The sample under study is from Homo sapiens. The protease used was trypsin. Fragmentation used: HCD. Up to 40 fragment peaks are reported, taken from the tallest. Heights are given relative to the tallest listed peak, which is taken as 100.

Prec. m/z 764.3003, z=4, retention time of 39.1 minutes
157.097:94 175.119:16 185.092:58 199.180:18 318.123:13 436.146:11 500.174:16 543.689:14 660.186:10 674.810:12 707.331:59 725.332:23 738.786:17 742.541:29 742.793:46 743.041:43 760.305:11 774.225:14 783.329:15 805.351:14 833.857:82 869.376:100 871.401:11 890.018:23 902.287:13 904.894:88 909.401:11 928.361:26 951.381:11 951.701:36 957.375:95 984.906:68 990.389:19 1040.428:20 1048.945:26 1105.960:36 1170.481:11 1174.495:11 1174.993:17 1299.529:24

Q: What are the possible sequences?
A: SPSDC(cam)C(cam)HNQC(cam)AAGC(cam)TGPRESDC(cam)LVC(cam)R - 0.99

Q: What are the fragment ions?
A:
| m/z | ion |
|---|---|
| 175.12 | y1+ |
| 707.33 | y5+ |
| 674.81 | y11++ |
| 725.33 | y12++ |
| 805.35 | y13++ |
| 833.86 | y14++ |
| 869.38 | y15++ |
| 904.89 | y16++ |
| 984.91 | y17++ |
| 1048.95 | y18++ |
| 1105.96 | y19++ |
| 1174.50 | y20++ |
| 783.33 | y20+++ |
| 890.02 | y22+++ |
| 928.36 | y23+++ |
| 957.38 | y24+++ |
| 742.54 | y25++++ |
| 185.09 | b2+ |
| 543.69 | b9++ |
| 318.12 | y2-NH3+ |
| 1040.43 | y18-NH3++ |
| 157.10 | a2+ |
| 742.79 | y25++++ isotope |
| 743.04 | y25++++ 2nd isotope |
| 1174.99 | y20++ isotope |